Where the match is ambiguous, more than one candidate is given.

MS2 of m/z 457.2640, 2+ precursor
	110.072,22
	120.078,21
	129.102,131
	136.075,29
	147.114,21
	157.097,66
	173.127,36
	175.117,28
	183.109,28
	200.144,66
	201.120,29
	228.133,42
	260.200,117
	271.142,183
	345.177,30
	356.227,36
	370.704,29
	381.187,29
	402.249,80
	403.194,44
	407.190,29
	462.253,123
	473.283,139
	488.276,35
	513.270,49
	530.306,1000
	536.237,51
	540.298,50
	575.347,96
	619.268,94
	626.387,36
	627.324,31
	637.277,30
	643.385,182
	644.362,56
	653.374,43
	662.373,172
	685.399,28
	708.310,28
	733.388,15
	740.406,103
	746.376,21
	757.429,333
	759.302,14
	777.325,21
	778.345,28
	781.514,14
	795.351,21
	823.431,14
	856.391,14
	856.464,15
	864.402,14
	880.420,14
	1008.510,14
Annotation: 175.117 -> y1, 402.249 -> y3, 473.283 -> y4, 530.306 -> y5, 643.385 -> y6, 757.429 -> y7, 157.097 -> b2, 271.142 -> b3, 513.270 -> y5-NH3, 740.406 -> y7-NH3, 370.704 -> y7-NH3 2+, 129.102 -> a2, 228.133 -> int. NI
Best match: GVNIGALNR
Assignment confidence: 99%
Theoretical neutral mass: 912.5141 Da; Precursor error: -0.7 ppm; Bonds covered: 6 of 8; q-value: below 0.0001

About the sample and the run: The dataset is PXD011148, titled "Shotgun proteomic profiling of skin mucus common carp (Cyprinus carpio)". The sample analysed here came from Cyprinus carpio. Sample details: material: skin mucus; treatment: Ichthyophthirius multifiliis exposure by cohabitation; time: 1 day post-exposure; group: exposed 1 day. Protein cleavage by trypsin. Instrument = TripleTOF 5600.